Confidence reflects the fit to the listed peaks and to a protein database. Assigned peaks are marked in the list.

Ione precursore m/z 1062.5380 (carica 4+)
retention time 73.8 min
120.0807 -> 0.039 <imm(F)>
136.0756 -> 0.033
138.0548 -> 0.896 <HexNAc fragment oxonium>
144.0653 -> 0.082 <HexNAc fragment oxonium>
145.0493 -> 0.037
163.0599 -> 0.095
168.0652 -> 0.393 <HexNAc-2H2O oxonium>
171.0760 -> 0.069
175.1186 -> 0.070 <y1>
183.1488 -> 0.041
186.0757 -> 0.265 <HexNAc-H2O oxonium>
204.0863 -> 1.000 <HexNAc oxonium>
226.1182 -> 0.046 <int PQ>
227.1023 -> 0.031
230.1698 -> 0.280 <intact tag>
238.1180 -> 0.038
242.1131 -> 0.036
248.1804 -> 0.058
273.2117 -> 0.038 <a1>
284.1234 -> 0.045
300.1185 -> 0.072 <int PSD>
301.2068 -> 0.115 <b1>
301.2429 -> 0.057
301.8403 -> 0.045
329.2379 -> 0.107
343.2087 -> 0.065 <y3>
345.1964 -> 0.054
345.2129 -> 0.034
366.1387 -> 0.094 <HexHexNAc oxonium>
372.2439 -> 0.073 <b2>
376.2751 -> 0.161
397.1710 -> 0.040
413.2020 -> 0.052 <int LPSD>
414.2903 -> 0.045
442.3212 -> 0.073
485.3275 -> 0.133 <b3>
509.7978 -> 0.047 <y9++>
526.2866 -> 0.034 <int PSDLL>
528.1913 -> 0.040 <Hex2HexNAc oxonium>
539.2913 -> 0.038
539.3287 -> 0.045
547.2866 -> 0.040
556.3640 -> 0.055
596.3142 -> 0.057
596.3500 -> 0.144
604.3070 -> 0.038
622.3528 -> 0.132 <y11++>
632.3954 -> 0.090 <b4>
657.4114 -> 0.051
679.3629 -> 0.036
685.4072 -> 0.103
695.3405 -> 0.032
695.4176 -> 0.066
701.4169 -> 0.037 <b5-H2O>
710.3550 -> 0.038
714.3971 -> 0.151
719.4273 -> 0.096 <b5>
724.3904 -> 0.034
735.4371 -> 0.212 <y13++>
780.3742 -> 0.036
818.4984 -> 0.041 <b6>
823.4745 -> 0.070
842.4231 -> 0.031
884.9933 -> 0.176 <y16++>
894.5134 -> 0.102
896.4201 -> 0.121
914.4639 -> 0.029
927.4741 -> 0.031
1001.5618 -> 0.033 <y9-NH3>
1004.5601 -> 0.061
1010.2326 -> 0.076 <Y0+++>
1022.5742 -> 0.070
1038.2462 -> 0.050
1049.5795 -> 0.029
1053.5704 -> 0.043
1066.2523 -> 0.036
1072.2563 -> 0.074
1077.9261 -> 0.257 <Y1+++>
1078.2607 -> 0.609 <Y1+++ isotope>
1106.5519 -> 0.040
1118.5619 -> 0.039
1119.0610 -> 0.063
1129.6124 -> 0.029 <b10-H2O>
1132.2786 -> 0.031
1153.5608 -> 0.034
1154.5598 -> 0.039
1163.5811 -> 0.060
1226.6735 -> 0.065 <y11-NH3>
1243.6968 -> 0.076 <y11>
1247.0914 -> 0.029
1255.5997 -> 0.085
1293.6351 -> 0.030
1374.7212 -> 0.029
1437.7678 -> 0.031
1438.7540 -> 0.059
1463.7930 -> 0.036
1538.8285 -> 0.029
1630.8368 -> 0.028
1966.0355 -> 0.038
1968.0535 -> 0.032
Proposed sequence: [TMT6plex]-AALFSVN[Glycan:HexNAc2Hex5]GSALPSDLLPQPTIAHRPAR isolated at M+2 (high)
Formula: C179[13C]4H299N40[15N]O73 | Calculated monoisotopic mass: 4244.1049 Da | Intensity explained: 62% | Bonds covered: 12 of 26 | Measured neutral mass: 4246.123 Da (M+2 peak) | Order taken from the database: N7-L11, P12-D14, P17-Q18, P19-R24, P25-A26

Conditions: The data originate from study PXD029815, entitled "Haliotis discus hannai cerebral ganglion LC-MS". Species: Haliotis discus hannai. Sample details: run type: fraction series; material: cerebral ganglion; time of day: 00:00 (group D) and 12:00 (group L) mixed in TMT set. Protein cleavage by trypsin. MS instrument: LTQ FT | fragmentation: HCD.